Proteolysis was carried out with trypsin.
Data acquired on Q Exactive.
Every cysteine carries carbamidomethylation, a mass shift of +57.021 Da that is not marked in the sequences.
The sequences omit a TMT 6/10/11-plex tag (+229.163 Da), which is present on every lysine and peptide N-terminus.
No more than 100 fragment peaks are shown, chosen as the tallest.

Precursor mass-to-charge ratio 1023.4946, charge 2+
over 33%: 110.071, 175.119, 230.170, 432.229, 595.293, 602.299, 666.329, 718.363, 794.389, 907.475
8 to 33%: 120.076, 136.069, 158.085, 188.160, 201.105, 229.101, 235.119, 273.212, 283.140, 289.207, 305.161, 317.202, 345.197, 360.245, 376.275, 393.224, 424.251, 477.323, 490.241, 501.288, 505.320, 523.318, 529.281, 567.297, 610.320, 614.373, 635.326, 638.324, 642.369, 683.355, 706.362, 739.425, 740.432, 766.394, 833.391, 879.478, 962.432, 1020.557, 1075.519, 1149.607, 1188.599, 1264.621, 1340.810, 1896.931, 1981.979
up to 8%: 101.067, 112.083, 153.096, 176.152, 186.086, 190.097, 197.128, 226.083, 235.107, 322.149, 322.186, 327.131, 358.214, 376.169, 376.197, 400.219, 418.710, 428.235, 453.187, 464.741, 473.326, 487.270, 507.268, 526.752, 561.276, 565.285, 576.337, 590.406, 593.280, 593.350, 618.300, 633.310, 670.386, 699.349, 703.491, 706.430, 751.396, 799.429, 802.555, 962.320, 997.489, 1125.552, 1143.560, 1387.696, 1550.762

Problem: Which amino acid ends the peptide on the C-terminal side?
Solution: Arginine (R)

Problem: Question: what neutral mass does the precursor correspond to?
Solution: Multiplying (m/z − 1.00728) by 2 gives a neutral mass of 2044.975 Da.

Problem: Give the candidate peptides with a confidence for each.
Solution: SDYAQLLEDM[Oxidation]QNAFR
Certainty: very high

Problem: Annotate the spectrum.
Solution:
175.119  y_1
230.170  intact tag
289.207  a_1
305.161  y_2-NH3
317.202  b_1
322.186  y_2
376.197  y_3-NH3
393.224  y_3
432.229  b_2
490.241  y_4-NH3
507.268  y_4
567.297  a_3
595.293  b_3
618.300  y_5-NH3
635.326  y_5
666.329  b_4
718.363  y_6-CH4SO
766.394  a_5
794.389  b_5
833.391  y_7-CH4SO
879.478  a_6
907.475  b_6
962.432  y_8-CH4SO
1020.557  b_7
1075.519  y_9-CH4SO
1149.607  b_8
1188.599  y_10-CH4SO
1264.621  b_9
1387.696  y_12-CH4SO
1550.762  y_13-CH4SO